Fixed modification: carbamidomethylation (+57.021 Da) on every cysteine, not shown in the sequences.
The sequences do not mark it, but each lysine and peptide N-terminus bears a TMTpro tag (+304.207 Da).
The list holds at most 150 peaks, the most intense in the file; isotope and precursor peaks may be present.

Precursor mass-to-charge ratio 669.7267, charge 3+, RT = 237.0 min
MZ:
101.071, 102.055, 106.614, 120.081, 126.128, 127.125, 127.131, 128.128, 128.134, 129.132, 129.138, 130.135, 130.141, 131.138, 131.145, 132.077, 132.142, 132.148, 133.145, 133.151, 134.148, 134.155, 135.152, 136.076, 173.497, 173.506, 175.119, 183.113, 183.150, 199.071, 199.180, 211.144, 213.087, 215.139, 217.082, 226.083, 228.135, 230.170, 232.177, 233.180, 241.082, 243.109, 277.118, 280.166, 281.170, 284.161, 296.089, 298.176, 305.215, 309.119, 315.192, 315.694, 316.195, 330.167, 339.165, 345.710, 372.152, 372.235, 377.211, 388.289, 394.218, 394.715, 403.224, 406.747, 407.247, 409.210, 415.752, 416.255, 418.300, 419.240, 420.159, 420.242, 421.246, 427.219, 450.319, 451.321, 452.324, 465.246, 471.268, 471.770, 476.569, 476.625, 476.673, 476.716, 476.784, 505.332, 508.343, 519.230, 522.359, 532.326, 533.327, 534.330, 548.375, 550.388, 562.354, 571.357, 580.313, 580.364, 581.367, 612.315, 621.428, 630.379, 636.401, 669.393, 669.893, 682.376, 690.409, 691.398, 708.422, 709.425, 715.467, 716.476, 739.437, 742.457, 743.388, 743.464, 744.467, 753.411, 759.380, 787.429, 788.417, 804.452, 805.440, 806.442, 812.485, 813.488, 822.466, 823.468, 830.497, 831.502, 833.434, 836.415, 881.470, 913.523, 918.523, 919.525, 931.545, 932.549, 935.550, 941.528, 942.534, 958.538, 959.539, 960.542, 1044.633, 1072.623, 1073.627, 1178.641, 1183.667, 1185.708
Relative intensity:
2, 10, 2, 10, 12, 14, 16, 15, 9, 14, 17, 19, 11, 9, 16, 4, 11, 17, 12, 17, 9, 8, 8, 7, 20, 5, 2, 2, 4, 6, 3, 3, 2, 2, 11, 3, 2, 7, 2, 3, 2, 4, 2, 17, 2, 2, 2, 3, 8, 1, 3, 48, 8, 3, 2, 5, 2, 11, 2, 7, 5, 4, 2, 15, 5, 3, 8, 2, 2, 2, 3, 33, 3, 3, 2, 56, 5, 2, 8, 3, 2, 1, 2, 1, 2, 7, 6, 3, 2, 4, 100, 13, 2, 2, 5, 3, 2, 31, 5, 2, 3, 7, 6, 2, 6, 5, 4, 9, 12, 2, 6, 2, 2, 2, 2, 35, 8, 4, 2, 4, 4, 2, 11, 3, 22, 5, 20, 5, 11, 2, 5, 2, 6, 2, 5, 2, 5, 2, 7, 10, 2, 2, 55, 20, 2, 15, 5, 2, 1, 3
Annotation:
451.321: y1+ +K
580.364: y2+ +E
708.422: y3+ +Q
822.466: y4+ +N
935.550: y5+ +L
420.242: b1+ +D
533.327: b2+ +I
630.379: b3+ +P
743.464: b4+ +I
830.497: b5+ +S
959.539: b6+ +E
1072.623: b7+ +L
1185.708: b8+ +L
562.354: y2-H2O+
690.409: y3-H2O+
691.398: y3-NH3+
345.710: y3-H2O++
804.452: y4-H2O+
805.440: y4-NH3+
403.224: y4-NH3++
918.523: y5-NH3+
812.485: b5-H2O+
941.528: b6-H2O+
505.332: a2+
715.467: a4+
931.545: a6+
1044.633: a7+
183.150: int. IP-CO
199.071: int. SE-H2O
211.144: int. IP
217.082: int. SE
228.135: int. LN
243.109: int. NQ
280.166: int. PIS-H2O
298.176: int. PIS
330.167: int. ISE
372.152: int. NQE
427.219: int. PISE
101.071: immonium Q
102.055: immonium E
305.215: intact tag
126.128: reporter
127.125: reporter
127.131: reporter
128.128: reporter
128.134: reporter
129.132: reporter
129.138: reporter
130.135: reporter
130.141: reporter
131.138: reporter
131.145: reporter
132.142: reporter
132.148: reporter
133.145: reporter
133.151: reporter
134.148: reporter
134.155: reporter
135.152: reporter
281.170: int. PIS-H2O iso1
421.246: b1+ iso1
452.324: y1+ iso1
534.330: b2+ iso1
581.367: y2+ iso1
709.425: y3+ iso1
716.476: a4+ iso1
744.467: b4+ iso1
806.442: y4-NH3+ iso1
813.488: b5-H2O+ iso1
823.468: y4+ iso1
831.502: b5+ iso1
919.525: y5-NH3+ iso1
932.549: a6+ iso1
942.534: b6-H2O+ iso1
960.542: b6+ iso1
1073.627: b7+ iso1
Peptide call: DIPISELLNQEK
Match confidence: 99%
Other contenders: none found
Mods: only the fixed ones | Molecular formula: C77[13C]14H153N17[15N]4O28 | Theoretical neutral mass: 2006.1545 Da | Error: +1.9 ppm | Explained intensity: 73% | Protein match: A-kinase anchor protein 13 (Akap13, E9Q394) | Protein's organism: Mus musculus | Measured neutral mass: 2006.158 Da | Residues whose order the peaks leave open: none

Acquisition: Material from Mus musculus was analysed. Digestion of the proteins employed trypsin. The instrument was Orbitrap Fusion, and the fragmentation method was HCD.